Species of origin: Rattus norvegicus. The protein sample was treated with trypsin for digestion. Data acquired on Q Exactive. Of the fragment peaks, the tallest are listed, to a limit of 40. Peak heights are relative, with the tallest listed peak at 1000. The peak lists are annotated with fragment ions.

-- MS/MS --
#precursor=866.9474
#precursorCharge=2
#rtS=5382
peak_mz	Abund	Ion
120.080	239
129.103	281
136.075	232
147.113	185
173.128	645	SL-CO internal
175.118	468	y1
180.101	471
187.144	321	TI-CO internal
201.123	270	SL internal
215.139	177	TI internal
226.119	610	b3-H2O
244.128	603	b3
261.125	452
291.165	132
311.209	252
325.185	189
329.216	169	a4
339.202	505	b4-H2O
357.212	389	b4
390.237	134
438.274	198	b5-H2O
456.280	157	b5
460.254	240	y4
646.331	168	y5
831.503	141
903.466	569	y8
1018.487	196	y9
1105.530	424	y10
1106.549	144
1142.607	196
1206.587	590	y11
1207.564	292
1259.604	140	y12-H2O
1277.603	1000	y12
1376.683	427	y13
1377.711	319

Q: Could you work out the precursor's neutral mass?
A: With 1.00728 as the proton mass, (m/z − 1.00728) × 2 = 1731.880 Da.

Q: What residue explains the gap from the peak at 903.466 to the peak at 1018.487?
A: Delta = 115.021; match: aspartate (D) (residue mass 115.027).

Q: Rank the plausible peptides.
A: AATIVATSDGSLWGLDR (99%)